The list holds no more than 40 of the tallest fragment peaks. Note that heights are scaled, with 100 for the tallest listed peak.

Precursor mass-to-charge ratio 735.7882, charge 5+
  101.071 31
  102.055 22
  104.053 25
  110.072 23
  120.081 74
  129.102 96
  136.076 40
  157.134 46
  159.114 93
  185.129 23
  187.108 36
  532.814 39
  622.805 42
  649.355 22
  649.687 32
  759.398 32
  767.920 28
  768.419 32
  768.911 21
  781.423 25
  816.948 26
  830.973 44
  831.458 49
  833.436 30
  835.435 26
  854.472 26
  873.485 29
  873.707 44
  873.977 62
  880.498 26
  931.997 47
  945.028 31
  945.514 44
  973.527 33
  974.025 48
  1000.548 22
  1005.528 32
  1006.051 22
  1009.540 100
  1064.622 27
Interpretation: ALSAVVRDFFGRSQLSQFMDQINPLAELTHKR, probability 60%
Fragment ions: {"imm(Q)": 101.071, "imm(E)": 102.055, "imm(M)": 104.053, "imm(H)": 110.072, "imm(F)": 120.081, "a2": 157.134, "b2": 185.129, "y9^2": 532.814, "b14-17^2": 759.398, "b14^2": 767.920, "b14^2 iso1": 768.419, "y14^2": 833.436, "y7": 854.472, "b17^2": 931.997, "b18^2": 1005.528, "y9": 1064.622}

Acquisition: The sample is from Akkermansia muciniphila ATCC BAA-835. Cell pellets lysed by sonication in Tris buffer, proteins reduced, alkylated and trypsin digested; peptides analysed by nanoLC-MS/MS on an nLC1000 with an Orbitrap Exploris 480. Experimental condition: strain: MucT (ATCC BAA-835); material: cells; medium: basal medium; treatment: vehicle control; time: 21 h. Proteins were digested with trypsin. The peptide ions were fragmented by HCD; the mass spectrometer was Orbitrap Exploris 480.